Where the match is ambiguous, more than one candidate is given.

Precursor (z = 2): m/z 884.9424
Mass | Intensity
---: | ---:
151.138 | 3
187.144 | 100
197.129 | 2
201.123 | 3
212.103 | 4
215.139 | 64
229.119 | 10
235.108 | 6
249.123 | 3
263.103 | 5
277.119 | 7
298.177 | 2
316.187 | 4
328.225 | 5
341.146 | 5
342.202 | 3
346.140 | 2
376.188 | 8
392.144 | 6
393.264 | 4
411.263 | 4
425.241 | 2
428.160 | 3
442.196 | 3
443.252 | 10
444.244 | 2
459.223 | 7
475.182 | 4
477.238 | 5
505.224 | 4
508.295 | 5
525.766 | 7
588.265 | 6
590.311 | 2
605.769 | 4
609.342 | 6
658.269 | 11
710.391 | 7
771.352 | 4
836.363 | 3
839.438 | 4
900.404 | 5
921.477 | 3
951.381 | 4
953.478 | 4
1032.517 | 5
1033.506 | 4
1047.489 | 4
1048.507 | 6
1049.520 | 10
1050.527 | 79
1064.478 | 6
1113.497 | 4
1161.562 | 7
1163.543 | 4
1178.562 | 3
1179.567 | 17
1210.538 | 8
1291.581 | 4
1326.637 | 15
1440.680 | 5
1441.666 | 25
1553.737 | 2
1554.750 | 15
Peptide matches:
- TIIDFEPNETTDLEK[+4.0251], 99%
Molecular formula: C77H117[2H]4N17O30
Precursor error: -0.8 ppm
Protein match: Probable helicase with zinc finger domain (HELZ, P42694)
Protein positions: 412-426
Species: Homo sapiens
Neutral mass: 1767.870 Da
Residues the ladder does not order: T1-I2, L13-E14
Identified fragments: 151.138: y1, 187.144: a2, 197.129: b2-H2O, 201.123: internal-ID-CO, 212.103: internal-PN, 215.139: b2, 229.119: internal-ID, 235.108: internal-DF-CO, 249.123: internal-FE-CO, 263.103: internal-DF, 277.119: internal-FE, 328.225: b3, 341.146: internal-EPN, 342.202: internal-IID, 376.188: internal-IDF, 392.144: internal-DFE, 393.264: y3, 425.241: b4-H2O, 442.196: internal-PNET, 443.252: b4, 477.238: y8++, 508.295: y4, 525.766: y9++, 590.311: b5, 609.342: y5, 658.269: internal-PNETTD, 710.391: y6, 839.438: y7, 953.478: y8, 1032.517: y9-H2O, 1033.506: y9-NH3, 1050.527: y9, 1161.562: y10-H2O, 1179.567: y10, 1326.637: y11, 1441.666: y12, 1554.750: y13

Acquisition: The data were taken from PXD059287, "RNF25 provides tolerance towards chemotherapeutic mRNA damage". The biological material was derived from Homo sapiens. The sample: strain: HAP1; material: cells; dose: 5 µM; time: 4 hours; extract: diGly (ubiquitin remnant) peptide enrichment. Proteins were subjected to digestion with trypsin. Data were collected with HCD fragmentation on Q Exactive Plus.